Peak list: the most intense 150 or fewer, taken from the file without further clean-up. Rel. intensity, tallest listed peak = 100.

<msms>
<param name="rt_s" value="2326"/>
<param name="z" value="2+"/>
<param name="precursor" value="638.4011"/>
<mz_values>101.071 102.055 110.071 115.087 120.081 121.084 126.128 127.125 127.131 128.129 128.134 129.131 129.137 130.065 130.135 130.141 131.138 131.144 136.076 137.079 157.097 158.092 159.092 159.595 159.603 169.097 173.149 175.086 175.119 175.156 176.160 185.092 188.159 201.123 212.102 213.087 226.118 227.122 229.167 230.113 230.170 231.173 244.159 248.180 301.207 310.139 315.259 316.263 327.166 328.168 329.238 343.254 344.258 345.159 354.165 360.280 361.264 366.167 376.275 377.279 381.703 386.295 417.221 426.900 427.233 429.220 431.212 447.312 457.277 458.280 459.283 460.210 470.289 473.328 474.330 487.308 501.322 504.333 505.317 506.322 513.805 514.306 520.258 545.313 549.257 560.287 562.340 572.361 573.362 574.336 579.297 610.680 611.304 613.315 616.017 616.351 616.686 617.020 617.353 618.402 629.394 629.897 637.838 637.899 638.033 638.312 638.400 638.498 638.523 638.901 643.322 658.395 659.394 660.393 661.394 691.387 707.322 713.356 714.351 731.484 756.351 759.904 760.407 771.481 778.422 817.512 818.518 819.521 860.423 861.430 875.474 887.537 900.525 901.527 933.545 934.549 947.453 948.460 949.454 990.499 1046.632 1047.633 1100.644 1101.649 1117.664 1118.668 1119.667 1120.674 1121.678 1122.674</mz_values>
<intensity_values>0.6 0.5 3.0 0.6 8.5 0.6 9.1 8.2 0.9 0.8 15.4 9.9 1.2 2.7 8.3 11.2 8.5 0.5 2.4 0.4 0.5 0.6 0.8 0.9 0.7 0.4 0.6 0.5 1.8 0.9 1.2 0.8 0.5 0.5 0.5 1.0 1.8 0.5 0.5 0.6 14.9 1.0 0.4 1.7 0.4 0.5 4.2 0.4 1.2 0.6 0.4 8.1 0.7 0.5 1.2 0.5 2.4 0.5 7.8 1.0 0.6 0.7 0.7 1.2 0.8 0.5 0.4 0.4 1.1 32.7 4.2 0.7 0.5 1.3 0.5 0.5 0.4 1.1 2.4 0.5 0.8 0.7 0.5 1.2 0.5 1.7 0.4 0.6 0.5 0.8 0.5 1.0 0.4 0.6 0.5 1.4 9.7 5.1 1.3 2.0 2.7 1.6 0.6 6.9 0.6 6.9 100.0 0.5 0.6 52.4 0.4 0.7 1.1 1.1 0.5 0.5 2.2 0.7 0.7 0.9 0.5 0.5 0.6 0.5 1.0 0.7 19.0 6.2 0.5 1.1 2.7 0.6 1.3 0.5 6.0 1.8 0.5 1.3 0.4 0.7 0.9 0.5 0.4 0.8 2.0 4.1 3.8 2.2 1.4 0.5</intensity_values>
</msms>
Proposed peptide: (tmt)-IN(deam)SLLEK(tmt) - 99%
Mods: a TMT 6/10/11-plex tag on the N-terminus, deamidation on N2 and a TMT 6/10/11-plex tag on K7
Formula: C52[13C]8H104N10[15N]2O17
Theoretical neutral mass: 1274.7851 Da
Precursor mass error: +2.0 ppm
Backbone bonds with an ion: 6 of 6
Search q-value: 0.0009
Species: Oceanidesulfovibrio marinus
Neutral mass: 1274.788 Da
Interpreted peaks: precursor²⁺ = 638.400, precursor²⁺ isotope = 638.901, b2 = 458.280, y5 = 818.518, reporter ion = 128.134, intact tag = 230.170, reporter ion = 130.141, reporter ion = 129.131, reporter ion = 126.128, reporter ion = 131.138, reporter ion = 130.135, reporter ion = 127.125, b1 = 343.254, y1 = 376.275, y5 isotope = 819.521, y6 = 933.545, a1 = 315.259, b2 isotope = 459.283, precursor-H2O²⁺ = 629.394, y2 = 505.317, y3 = 618.402, y6 isotope = 934.549, precursor-H2O²⁺ isotope = 629.897, b6 = 900.525, b3 = 545.313, reporter ion = 129.137, y1 isotope = 377.279, intact tag isotope = 231.173, reporter ion = 127.131, y4 = 731.484, reporter ion = 128.129, b4 = 658.395, b1 isotope = 344.258, y2 isotope = 506.322, internal SL = 201.123, b6 isotope = 901.527, reporter ion = 131.144, b5 = 771.481, immonium E = 102.055, y2-H2O = 487.308, a1 isotope = 316.263

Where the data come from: The sample is from Oceanidesulfovibrio marinus. Conditions of this sample: run type: fraction series; strain: CS1; material: cells. Proteolysis was carried out with trypsin. Spectra were recorded on Q Exactive Plus using HCD fragmentation.